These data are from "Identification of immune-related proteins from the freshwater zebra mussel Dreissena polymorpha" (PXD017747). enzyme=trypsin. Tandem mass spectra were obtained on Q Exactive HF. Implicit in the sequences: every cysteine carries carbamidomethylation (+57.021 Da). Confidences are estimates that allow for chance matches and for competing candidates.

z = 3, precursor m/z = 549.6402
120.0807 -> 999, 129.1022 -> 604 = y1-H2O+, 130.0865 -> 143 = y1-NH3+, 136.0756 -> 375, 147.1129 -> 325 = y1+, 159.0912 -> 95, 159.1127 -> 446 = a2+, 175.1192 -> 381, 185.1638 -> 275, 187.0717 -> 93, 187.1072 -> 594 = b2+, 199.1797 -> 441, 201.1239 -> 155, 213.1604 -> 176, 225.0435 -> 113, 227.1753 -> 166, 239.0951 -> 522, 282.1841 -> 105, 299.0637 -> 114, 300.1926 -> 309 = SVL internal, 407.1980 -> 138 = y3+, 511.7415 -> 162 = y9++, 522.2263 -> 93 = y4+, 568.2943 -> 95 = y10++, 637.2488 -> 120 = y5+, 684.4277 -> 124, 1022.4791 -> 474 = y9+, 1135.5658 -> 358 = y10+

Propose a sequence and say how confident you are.
VSVLILSGKIDDMEK
Confidence: 0.98

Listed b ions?
b2.

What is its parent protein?
VWFA domain-containing protein (DPMN_105193, A0A9D4K1N8), residues 540 to 554; number of other genes with the same peptide: 1.

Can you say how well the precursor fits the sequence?
Using the theoretical m/z of 549.6393, one obtains an error of +1.6 ppm.